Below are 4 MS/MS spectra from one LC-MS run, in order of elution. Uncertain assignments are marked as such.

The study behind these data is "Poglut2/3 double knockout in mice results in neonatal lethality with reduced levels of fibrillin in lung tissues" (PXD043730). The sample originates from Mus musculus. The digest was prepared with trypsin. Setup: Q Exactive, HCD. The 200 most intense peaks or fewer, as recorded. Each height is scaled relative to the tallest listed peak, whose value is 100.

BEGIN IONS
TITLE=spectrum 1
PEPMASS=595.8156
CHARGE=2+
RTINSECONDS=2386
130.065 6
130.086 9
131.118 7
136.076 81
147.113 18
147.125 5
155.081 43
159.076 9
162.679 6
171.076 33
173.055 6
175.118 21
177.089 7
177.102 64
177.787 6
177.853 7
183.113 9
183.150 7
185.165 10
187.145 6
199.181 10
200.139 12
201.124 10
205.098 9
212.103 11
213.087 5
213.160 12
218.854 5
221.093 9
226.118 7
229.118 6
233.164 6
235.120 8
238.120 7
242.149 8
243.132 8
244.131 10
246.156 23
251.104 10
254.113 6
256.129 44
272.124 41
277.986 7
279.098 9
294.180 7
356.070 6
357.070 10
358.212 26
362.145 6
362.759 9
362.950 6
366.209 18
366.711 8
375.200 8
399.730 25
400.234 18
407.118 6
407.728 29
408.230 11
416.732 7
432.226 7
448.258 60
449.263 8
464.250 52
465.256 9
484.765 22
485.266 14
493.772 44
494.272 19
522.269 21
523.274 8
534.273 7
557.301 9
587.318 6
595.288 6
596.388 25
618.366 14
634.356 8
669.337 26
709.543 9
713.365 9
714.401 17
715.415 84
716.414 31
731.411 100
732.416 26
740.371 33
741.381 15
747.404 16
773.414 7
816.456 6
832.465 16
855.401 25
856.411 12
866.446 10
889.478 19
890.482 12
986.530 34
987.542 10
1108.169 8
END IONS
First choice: GFPGTP[+15.9949]GLPGFK, probability 0.45; alternatively GFPGTPGLP[+15.9949]GFK, probability 0.30
Fragment matches for the leading candidate: y1-NH3 at 130.086, y1 at 147.113, a2 at 177.102, b2 at 205.098, internal-PGT-H2O at 238.120, internal-GTP[+15.9949]-H2O at 254.113, internal-PGT at 256.129, internal-GTP[+15.9949] at 272.124, y2 at 294.180, y7(2+) at 366.209, y7(2+) iso1 at 366.711, y8-H2O(2+) at 407.728, y8-H2O(2+) iso1 at 408.230, y8(2+) at 416.732, y4 at 448.258, y4 iso1 at 449.263, y10-H2O(2+) at 484.765, y10-H2O(2+) iso1 at 485.266, y10(2+) at 493.772, y10(2+) iso1 at 494.272, y6 at 618.366, y7 at 731.411, y7 iso1 at 732.416, y8 at 832.465, y9 at 889.478, y9 iso1 at 890.482, y10 at 986.530, y10 iso1 at 987.542

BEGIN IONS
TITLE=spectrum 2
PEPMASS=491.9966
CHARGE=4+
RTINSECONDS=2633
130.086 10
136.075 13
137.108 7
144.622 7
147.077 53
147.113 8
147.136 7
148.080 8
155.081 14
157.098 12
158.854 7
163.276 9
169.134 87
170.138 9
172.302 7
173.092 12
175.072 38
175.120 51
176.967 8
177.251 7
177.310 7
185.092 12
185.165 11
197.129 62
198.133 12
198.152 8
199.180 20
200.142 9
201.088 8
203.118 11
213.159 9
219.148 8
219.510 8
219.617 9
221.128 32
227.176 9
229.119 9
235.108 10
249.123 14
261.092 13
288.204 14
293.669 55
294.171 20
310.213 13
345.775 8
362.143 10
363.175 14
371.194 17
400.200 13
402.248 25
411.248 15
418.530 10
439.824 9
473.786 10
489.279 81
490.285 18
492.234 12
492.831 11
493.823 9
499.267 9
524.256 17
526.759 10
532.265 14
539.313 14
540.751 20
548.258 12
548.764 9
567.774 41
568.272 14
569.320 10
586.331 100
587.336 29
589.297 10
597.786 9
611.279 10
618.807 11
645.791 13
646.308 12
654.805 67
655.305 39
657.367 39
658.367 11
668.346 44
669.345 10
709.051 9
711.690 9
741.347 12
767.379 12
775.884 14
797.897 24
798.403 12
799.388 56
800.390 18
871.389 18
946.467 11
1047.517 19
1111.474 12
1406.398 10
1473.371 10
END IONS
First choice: SSPVIIDASTAIDAPSNLR + a calcium ion in place of two protons (+37.947 Da) (site open), probability 0.90
Fragment matches: a2 at 147.077, a2 iso1 at 148.080, b2 at 175.072, y1 at 175.120, y2 at 288.204, y5(2+) at 293.669, y5(2+) iso1 at 294.171, internal-PVI at 310.213, b4 at 371.194, y3 at 402.248, y4 at 489.279, y4 iso1 at 490.285, y10(2+) at 548.258, y10(2+) iso1 at 548.764, y5 at 586.331, y5 iso1 at 587.336, y6 at 657.367, y6 iso1 at 658.367, y14(2+) at 741.347, y15(2+) at 797.897, y15(2+) iso1 at 798.403

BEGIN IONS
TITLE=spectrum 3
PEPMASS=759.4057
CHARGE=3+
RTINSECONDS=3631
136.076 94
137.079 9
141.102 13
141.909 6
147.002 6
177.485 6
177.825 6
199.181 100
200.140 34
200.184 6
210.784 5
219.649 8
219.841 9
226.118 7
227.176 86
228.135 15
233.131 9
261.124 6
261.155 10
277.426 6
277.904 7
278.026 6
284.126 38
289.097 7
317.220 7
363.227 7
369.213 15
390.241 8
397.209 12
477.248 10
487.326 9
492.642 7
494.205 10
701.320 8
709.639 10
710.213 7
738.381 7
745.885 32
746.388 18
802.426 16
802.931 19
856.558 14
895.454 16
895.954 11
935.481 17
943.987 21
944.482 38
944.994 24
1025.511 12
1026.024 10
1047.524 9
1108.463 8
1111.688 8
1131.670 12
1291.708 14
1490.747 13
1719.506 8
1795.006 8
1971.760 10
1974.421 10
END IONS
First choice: LLYPADIPVGNDQLLELLNK, carrying a potassium ion in place of a proton (+37.956 Da) at an undetermined site, probability 0.40
Fragment matches: immonium Y at 136.076, immonium Y iso1 at 137.079, a2 at 199.181, internal-LN-CO at 200.140, a2 iso1 at 200.184, b2 at 227.176, internal-LN at 228.135, internal-YP-CO at 233.131, internal-YP at 261.124, y2 at 261.155, internal-PAD at 284.126, b3 at 390.241, internal-PADI at 397.209, y4 at 487.326, y13(2+) at 745.885, y13(2+) iso1 at 746.388, y14(2+) at 802.426, y14(2+) iso1 at 802.931, y16(2+) at 895.454, y16(2+) iso1 at 895.954, y17-NH3(2+) at 935.481, y17(2+) at 943.987, y17(2+) iso1 at 944.482, y18(2+) at 1025.511, y13 at 1490.747

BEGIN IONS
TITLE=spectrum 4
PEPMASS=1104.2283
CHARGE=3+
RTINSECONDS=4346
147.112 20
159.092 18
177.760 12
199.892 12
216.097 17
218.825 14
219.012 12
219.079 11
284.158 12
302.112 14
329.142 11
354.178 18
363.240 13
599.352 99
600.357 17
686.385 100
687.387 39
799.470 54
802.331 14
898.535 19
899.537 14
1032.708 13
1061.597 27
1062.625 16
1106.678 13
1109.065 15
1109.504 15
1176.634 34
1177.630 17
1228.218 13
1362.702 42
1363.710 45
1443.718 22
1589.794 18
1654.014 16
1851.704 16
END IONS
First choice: GEGFNPAESFVGSISQLNLWDYVLSPQQVK isolated at M+1, probability 0.85
Fragment matches: y1 at 147.112, immonium W at 159.092, a3 at 216.097, internal-WD at 302.112, internal-PQQ at 354.178, y5 at 599.352, y5 iso1 at 600.357, y6 at 686.385, y6 iso1 at 687.387, y7 at 799.470, b8 at 802.331, y8 at 898.535, y8 iso1 at 899.537, y9 at 1061.597, y10 at 1176.634, y10 iso1 at 1177.630, y11 at 1362.702, y11 iso1 at 1363.710